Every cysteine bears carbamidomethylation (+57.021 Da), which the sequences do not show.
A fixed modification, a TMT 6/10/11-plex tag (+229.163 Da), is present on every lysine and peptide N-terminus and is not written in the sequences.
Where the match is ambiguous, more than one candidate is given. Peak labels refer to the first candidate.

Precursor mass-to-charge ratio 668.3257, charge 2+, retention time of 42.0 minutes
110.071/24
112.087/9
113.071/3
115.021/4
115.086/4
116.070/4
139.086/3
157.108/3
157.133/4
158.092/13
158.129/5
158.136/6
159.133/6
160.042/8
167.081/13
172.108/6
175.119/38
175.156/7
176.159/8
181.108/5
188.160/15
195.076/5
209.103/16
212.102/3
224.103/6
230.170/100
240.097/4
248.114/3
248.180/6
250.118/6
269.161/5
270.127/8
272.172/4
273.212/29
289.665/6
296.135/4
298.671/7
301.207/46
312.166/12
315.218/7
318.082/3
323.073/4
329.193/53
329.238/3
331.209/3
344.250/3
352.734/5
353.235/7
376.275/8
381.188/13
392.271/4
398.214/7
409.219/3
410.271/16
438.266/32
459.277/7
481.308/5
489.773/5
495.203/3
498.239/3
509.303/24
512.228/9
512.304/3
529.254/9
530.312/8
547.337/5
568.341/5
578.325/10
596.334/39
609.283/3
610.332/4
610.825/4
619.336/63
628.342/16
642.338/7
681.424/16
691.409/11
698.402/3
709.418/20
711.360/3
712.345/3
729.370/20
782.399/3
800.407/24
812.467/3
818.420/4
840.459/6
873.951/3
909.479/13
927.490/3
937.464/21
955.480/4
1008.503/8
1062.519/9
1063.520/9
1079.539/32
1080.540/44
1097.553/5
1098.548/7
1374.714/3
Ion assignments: 175.119 (y1), 329.193 (y3), 301.207 (b1), 438.266 (b2), 509.303 (b3), 596.334 (b4), 709.418 (b5), 840.459 (b6), 157.108 (y1-H2O), 158.092 (y1-NH3), 312.166 (y3-NH3), 398.214 (y4-H3PO4), 529.254 (y5-H3PO4), 642.338 (y6-H3PO4), 729.370 (y7-H3PO4), 800.407 (y8-H3PO4), 937.464 (y9-H3PO4), 578.325 (b4-H2O), 691.409 (b5-H2O), 909.479 (b7-H3PO4), 273.212 (a1), 410.271 (a2), 481.308 (a3), 568.341 (a4), 681.424 (a5), 812.467 (a6), 619.336 (p-H3PO4^2), 181.108 (internal HA-CO), 209.103 (internal HA), 296.135 (internal HAS), 409.219 (internal HASL), 110.071 (immonium H), 112.087 (immonium R-NH3), 230.170 (whole tag)
Proposed peptide: AHASLMS[Phospho]PGR - confident
Mods: phosphorylation on S7
Chemical formula: C50[13C]4H92N16[15N]O18PS
Monoisotopic mass: 1334.6369 Da
Precursor error: -0.0 ppm
Matched intensity: 62%
Bonds covered: 8 of 9
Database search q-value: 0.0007
From protein: Protein NPAT (NPAT, Q14207)
Protein's organism: Homo sapiens
Residues whose order the peaks leave open: P8-G9

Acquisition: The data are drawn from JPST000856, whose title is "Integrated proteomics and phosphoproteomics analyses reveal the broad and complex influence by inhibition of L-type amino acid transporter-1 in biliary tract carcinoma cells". Species sampled: Homo sapiens. Conditions of this sample: strain: KKU-213; material: biliary tract cancer cells; extract: IMAC phosphopeptide enrichment. The digest was prepared with trypsin. The mass spectrometer was Q Exactive.